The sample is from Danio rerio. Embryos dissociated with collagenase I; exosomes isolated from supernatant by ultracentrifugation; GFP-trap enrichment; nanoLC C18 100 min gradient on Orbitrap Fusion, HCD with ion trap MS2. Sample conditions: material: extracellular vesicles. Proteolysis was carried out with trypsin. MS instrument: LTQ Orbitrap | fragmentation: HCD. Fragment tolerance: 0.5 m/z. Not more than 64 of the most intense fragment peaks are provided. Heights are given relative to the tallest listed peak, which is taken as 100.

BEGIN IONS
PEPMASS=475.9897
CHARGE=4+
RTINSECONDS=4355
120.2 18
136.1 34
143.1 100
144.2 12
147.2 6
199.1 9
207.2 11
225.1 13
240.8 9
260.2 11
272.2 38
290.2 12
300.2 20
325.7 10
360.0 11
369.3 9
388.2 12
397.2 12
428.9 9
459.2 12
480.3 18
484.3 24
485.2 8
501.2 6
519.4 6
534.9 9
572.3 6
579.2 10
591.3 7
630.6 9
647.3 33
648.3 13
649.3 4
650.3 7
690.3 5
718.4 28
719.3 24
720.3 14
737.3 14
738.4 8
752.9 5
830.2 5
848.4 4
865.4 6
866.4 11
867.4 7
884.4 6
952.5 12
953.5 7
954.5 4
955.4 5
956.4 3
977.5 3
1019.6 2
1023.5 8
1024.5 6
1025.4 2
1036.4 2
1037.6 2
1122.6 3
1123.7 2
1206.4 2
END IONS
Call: (cam)-IEPNMHVASFAYSHIK (prob. 65%); IE(cam)PNMHVASFAYSHIK (prob. 5%)
Localization is not certain.
Measured neutral mass: 1899.930 Da
Annotated peaks for the leading candidate:
143.1,a1
272.2,a2
136.1,imm(Y)
647.3,y5
718.4,y6
484.3,y4
300.2,b2
120.2,imm(F)
648.3,y5 M+1
952.5,y8
397.2,y3 or b3
866.4,y15^2
260.2,y2
534.9,y14^3
199.1,y3^2 or b3^2
630.6,y11^2
485.2,y4 M+1
1023.5,y9
953.5,y8 M+1
147.2,y1
1024.5,y9 M+1
865.4,y7
848.4,y7-NH3
1122.6,y10
1036.4,b9
1123.7,y10 M+1